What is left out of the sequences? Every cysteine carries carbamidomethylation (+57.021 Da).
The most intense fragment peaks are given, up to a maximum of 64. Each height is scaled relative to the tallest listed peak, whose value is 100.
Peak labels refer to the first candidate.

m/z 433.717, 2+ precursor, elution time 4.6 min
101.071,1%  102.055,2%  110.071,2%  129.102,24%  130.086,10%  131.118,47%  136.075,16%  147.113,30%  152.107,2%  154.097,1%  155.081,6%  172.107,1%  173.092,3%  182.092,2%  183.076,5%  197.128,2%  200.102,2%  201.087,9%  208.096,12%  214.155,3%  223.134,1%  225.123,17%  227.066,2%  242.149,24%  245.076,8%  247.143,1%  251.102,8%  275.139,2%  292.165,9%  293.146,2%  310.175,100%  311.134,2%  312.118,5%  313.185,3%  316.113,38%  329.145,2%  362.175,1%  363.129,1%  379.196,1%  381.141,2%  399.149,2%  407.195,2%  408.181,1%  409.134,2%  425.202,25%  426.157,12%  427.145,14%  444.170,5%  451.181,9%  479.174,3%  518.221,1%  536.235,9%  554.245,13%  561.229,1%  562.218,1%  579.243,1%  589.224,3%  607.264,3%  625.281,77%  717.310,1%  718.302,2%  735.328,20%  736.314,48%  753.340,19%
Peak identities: 147.113 y1+, 310.175 y2+, 425.202 y3+, 554.245 y4+, 625.281 y5+, 753.340 y6+, 242.149 b2+, 313.185 b3+, 129.102 y1-H2O+, 130.086 y1-NH3+, 292.165 y2-H2O+, 293.146 y2-NH3+, 407.195 y3-H2O+, 536.235 y4-H2O+, 735.328 y6-H2O+, 736.314 y6-NH3+, 225.123 b2-NH3+, 214.155 a2+, 172.107 internal-QA-CO, 173.092 internal-AE-CO, 183.076 internal-AE-H2O, 200.102 internal-QA, 201.087 internal-AE, 227.066 internal-ED-H2O, 245.076 internal-ED, 311.134 internal-QAE-H2O, 316.113 internal-AED, 329.145 internal-QAE, 444.170 internal-QAED, 479.174 internal-AEDY, 101.071 imm(Q), 102.055 imm(E), 136.075 imm(Y)
Ranked matches: {"LQAEDYK": "confident, 99%"}
PTMs: none; Monoisotopic mass: 865.4181 Da; Intensity explained: 78%; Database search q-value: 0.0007; Order not shown by the fragments: none

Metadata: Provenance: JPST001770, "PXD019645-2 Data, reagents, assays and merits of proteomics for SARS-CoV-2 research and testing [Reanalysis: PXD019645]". Proteins were subjected to digestion with trypsin. The mass spectrometer used for acquisition was Orbitrap Fusion Lumos.